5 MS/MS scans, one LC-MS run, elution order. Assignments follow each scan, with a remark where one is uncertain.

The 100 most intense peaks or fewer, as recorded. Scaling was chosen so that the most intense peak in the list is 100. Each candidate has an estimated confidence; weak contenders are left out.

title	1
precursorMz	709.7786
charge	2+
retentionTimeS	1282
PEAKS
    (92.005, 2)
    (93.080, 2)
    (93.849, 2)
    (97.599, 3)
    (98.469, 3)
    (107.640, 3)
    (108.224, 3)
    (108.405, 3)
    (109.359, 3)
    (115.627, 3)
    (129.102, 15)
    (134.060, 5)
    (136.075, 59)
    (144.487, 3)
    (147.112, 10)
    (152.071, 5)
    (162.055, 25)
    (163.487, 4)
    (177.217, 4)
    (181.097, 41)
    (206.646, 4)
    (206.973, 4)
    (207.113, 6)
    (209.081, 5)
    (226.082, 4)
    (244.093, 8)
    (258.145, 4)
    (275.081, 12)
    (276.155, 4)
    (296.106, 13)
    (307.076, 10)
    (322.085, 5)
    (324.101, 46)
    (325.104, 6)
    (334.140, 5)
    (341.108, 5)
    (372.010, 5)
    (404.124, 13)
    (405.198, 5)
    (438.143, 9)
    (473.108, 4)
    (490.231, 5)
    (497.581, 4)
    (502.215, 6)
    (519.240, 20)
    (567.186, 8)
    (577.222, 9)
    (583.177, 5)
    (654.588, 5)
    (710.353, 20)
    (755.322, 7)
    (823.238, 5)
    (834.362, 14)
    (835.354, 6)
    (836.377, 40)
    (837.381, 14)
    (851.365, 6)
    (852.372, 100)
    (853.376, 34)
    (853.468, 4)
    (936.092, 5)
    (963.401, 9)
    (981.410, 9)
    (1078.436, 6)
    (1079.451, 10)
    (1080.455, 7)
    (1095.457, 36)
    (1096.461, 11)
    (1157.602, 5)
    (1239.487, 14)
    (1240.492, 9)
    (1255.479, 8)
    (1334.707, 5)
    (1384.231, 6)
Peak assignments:
m/z 147.112: y1
m/z 276.155: y2
m/z 405.198: y3
m/z 519.240: y4
m/z 852.372: y7
m/z 981.410: y8
m/z 1095.457: y9
m/z 1255.479: y10
m/z 324.101: b2
m/z 438.143: b3
m/z 567.186: b4
m/z 129.102: y1-H2O
m/z 258.145: y2-H2O
m/z 502.215: y4-NH3
m/z 834.362: y7-H2O
m/z 835.354: y7-NH3
m/z 963.401: y8-H2O
m/z 1078.436: y9-NH3
m/z 296.106: a2
m/z 226.082: internal NE-H2O
m/z 244.093: internal NE
m/z 275.081: internal C(+57.02)N
m/z 334.140: internal P(+15.99)GY
m/z 404.124: internal C(+57.02)NE
m/z 577.222: internal P(+15.99)GYNE
m/z 136.075: immonium Y
m/z 325.104: b2 isotope
m/z 853.376: y7 isotope
m/z 1096.461: y9 isotope
Top candidate: YC(+57.02)NEP(+15.99)GYNEEK 45%

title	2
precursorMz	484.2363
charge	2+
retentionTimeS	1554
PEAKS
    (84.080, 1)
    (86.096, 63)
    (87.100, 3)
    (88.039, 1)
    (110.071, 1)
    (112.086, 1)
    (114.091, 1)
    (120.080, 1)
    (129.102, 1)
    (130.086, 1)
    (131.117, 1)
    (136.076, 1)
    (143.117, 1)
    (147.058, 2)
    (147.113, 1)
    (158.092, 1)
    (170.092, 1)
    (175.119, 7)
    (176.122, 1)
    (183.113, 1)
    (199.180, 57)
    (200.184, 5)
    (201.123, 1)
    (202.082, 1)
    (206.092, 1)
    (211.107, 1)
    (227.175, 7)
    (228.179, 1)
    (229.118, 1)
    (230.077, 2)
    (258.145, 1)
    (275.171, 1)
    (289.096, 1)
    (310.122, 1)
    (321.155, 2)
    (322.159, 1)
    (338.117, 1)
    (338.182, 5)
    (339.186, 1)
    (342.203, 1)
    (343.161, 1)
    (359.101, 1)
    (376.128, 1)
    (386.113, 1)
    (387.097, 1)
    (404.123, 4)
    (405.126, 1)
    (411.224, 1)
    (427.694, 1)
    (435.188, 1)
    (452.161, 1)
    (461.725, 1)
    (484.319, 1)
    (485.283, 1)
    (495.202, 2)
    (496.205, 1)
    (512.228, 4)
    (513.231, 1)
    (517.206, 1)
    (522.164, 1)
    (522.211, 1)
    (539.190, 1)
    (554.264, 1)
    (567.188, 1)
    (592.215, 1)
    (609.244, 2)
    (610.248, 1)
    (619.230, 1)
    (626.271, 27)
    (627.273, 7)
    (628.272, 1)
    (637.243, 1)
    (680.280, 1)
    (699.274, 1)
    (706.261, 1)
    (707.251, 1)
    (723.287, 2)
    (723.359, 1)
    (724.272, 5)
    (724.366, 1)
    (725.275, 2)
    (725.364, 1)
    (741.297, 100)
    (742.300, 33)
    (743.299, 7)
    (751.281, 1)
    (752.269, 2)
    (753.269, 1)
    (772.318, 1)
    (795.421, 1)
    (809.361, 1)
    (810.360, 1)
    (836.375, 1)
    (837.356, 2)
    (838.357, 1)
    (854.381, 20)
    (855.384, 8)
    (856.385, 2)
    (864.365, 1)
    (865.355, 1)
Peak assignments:
m/z 175.119: y1
m/z 626.271: y4
m/z 741.297: y5
m/z 854.381: y6
m/z 427.694: y6^2+
m/z 227.175: b2
m/z 342.203: b3
m/z 158.092: y1-NH3
m/z 609.244: y4-NH3
m/z 723.287: y5-H2O
m/z 724.272: y5-NH3
m/z 836.375: y6-H2O
m/z 837.356: y6-NH3
m/z 199.180: a2
m/z 201.123: internal LD-CO
m/z 229.118: internal LD
m/z 452.161: internal KTC(+119.00)
m/z 567.188: internal DKTC(+119.00)
m/z 84.080: immonium K-NH3
m/z 86.096: immonium L/I
m/z 88.039: immonium D
m/z 112.086: immonium R-NH3
m/z 87.100: immonium L/I isotope
m/z 176.122: y1 isotope
m/z 200.184: a2 isotope
m/z 228.179: b2 isotope
m/z 610.248: y4-NH3 isotope
m/z 627.273: y4 isotope
m/z 628.272: y4 2nd isotope
m/z 725.275: y5-NH3 isotope
m/z 742.300: y5 isotope
m/z 743.299: y5 2nd isotope
m/z 838.357: y6-NH3 isotope
m/z 855.384: y6 isotope
m/z 856.385: y6 2nd isotope
Top candidate: LLDKTC(+119.00)R 85%
Bond coverage: 4 of 6
From protein: DNA replication and repair protein RecF (recF, A0A0S3UIG7)

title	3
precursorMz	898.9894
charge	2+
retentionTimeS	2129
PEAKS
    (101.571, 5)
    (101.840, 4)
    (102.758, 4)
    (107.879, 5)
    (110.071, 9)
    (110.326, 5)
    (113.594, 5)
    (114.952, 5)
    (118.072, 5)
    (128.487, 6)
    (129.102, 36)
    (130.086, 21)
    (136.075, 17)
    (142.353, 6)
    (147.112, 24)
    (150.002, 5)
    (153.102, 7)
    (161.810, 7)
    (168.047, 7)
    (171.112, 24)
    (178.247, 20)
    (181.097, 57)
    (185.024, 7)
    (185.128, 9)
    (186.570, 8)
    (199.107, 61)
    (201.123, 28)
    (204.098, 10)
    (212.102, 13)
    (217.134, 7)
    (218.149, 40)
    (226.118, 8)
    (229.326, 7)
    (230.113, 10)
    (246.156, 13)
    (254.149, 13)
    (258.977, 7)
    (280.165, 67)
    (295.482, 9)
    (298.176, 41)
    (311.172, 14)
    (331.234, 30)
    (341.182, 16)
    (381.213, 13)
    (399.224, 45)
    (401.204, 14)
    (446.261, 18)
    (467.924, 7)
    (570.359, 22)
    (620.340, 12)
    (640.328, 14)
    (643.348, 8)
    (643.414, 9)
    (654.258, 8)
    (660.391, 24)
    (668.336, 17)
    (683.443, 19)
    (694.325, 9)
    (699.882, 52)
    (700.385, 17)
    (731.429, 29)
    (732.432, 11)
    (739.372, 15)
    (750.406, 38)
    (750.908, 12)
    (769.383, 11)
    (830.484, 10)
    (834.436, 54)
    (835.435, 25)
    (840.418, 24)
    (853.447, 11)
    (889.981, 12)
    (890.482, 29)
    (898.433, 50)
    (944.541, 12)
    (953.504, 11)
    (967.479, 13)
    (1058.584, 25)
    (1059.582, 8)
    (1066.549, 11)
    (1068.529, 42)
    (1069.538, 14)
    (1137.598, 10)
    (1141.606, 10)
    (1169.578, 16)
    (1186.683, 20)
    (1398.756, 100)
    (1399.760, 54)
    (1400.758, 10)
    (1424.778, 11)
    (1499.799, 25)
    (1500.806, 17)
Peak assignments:
m/z 147.112: y1
m/z 218.149: y2
m/z 331.234: y3
m/z 446.261: y4
m/z 660.391: y6
m/z 731.429: y7
m/z 944.541: y9
m/z 1058.584: y10
m/z 1186.683: y11
m/z 1398.756: y13
m/z 699.882: y13^2+
m/z 1499.799: y14
m/z 750.406: y14^2+
m/z 199.107: b2
m/z 298.176: b3
m/z 399.224: b4
m/z 853.447: b8
m/z 967.479: b9
m/z 1066.549: b10
m/z 1137.598: b11
m/z 129.102: y1-H2O
m/z 130.086: y1-NH3
m/z 201.123: y2-NH3
m/z 181.097: b2-H2O
m/z 280.165: b3-H2O
m/z 381.213: b4-H2O
m/z 171.112: a2
m/z 889.981: p-H2O^2+
m/z 890.482: p-NH3^2+
m/z 185.128: internal LA
m/z 341.182: internal PDK
m/z 401.204: internal ATLD
m/z 668.336: internal PDKNNV
m/z 700.385: y13^2+ isotope
m/z 732.432: y7 isotope
m/z 750.908: y14^2+ isotope
m/z 1059.582: y10 isotope
m/z 1399.760: y13 isotope
m/z 1400.758: y13 2nd isotope
m/z 1500.806: y14 isotope
Top candidate: (+26.02)-ATVTPDKNNVATLDLAK 90%
Bond coverage: 13 of 16

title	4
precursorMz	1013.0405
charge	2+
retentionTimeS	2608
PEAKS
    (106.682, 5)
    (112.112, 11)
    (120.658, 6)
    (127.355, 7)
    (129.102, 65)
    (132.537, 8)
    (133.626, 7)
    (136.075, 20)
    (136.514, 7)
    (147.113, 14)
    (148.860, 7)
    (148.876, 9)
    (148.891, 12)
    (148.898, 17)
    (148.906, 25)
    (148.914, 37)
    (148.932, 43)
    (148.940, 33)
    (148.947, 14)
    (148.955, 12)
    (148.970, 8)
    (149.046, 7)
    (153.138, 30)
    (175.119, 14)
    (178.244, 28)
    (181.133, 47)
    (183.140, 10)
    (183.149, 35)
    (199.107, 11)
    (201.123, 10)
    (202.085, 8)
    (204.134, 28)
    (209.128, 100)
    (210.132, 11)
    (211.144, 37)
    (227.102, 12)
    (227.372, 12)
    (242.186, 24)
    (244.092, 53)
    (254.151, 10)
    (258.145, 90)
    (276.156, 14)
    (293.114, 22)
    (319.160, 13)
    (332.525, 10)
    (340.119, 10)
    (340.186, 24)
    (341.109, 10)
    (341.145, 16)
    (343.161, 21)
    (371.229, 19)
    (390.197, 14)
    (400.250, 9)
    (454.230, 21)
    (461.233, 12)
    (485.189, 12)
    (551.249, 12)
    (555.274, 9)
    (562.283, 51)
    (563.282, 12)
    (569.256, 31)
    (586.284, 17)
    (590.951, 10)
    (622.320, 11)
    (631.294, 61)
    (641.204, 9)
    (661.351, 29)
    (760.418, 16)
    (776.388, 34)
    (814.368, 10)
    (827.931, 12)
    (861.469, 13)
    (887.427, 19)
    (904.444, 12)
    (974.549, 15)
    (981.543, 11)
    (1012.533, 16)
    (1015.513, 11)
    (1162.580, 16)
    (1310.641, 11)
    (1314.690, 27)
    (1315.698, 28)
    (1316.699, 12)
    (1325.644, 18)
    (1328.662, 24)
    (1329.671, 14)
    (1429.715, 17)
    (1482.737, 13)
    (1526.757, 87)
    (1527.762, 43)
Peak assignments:
m/z 147.113: y1
m/z 276.156: y2
m/z 631.294: y5
m/z 887.427: y7
m/z 1429.715: y12
m/z 1526.757: y13
m/z 827.931: y14^2+
m/z 258.145: b3
m/z 371.229: b4
m/z 129.102: y1-H2O
m/z 1325.644: y11-NH3
m/z 1527.762: y13 isotope
Top candidate: SGLLKPSINLDE(+14.02)LPEEEK 35%

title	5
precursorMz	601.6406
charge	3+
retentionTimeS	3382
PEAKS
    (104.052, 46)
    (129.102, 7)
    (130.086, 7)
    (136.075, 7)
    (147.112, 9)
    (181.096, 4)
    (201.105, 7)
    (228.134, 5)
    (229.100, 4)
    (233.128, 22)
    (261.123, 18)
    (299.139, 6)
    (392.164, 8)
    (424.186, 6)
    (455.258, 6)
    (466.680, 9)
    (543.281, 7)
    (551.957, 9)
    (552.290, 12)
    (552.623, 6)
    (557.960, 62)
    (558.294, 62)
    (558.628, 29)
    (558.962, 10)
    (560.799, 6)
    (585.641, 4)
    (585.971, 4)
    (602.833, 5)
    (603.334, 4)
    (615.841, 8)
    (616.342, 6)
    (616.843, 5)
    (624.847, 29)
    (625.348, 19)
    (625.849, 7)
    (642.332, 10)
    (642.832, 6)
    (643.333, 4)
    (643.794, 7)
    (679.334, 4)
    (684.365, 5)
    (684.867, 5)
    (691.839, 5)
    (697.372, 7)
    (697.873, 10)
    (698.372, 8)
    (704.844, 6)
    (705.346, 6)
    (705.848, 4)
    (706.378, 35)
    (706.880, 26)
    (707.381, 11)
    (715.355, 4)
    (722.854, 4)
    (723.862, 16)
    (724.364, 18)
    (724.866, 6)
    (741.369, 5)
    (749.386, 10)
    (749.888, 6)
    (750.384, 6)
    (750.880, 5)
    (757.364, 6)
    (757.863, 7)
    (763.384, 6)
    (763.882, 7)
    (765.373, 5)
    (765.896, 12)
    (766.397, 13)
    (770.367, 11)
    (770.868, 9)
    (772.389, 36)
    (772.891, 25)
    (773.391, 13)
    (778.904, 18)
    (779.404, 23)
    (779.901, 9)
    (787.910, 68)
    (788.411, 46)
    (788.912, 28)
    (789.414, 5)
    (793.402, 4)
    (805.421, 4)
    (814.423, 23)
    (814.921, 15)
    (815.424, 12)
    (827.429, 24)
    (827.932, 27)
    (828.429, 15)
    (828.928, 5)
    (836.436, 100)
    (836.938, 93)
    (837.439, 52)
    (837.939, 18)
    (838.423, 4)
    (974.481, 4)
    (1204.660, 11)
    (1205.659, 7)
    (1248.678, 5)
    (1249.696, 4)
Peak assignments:
m/z 147.112: y1
m/z 1248.678: y11
m/z 624.847: y11^2+
m/z 706.378: y12^2+
m/z 787.910: y13^2+
m/z 836.436: y14^2+
m/z 557.960: y14^3+
m/z 229.100: b2
m/z 392.164: b3
m/z 129.102: y1-H2O
m/z 130.086: y1-NH3
m/z 615.841: y11-H2O^2+
m/z 697.372: y12-H2O^2+
m/z 778.904: y13-H2O^2+
m/z 779.404: y13-NH3^2+
m/z 827.429: y14-H2O^2+
m/z 201.105: a2
m/z 228.134: internal QV
m/z 233.128: internal PY-CO
m/z 261.123: internal PY
m/z 424.186: internal PYY
m/z 104.052: immonium M
m/z 136.075: immonium Y
m/z 558.294: y14^3+ isotope
m/z 558.628: y14^3+ 2nd isotope
m/z 558.962: y14^3+ 3rd isotope
m/z 616.342: y11-H2O^2+ isotope
m/z 616.843: y11-H2O^2+ 2nd isotope
m/z 625.348: y11^2+ isotope
m/z 625.849: y11^2+ 2nd isotope
m/z 697.873: y12-H2O^2+ isotope
m/z 698.372: y12-H2O^2+ 2nd isotope
m/z 706.880: y12^2+ isotope
m/z 707.381: y12^2+ 2nd isotope
m/z 779.901: y13-NH3^2+ isotope
m/z 788.411: y13^2+ isotope
m/z 788.912: y13^2+ 2nd isotope
m/z 789.414: y13^2+ 3rd isotope
m/z 827.932: y14-H2O^2+ isotope
m/z 828.429: y14-H2O^2+ 2nd isotope
m/z 828.928: y14-H2O^2+ 3rd isotope
m/z 836.938: y14^2+ isotope
m/z 837.439: y14^2+ 2nd isotope
m/z 837.939: y14^2+ 3rd isotope
Top candidate: MPYYPIELLQVATVK + a calcium ion in place of two protons (+37.947 Da) (site open) 45%; or MPYYPLELLQVATVK with a calcium ion in place of two protons (+37.947 Da) (unlocalised) 45%
Leucine and isoleucine cannot be told apart here.

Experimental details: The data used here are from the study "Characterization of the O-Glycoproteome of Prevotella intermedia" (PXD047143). Sample: Prevotella intermedia ATCC 25611 = DSM 20706. Experimental condition: strain: ATCC 25611. The enzyme used for digestion was trypsin. Instrument | Orbitrap Fusion Lumos.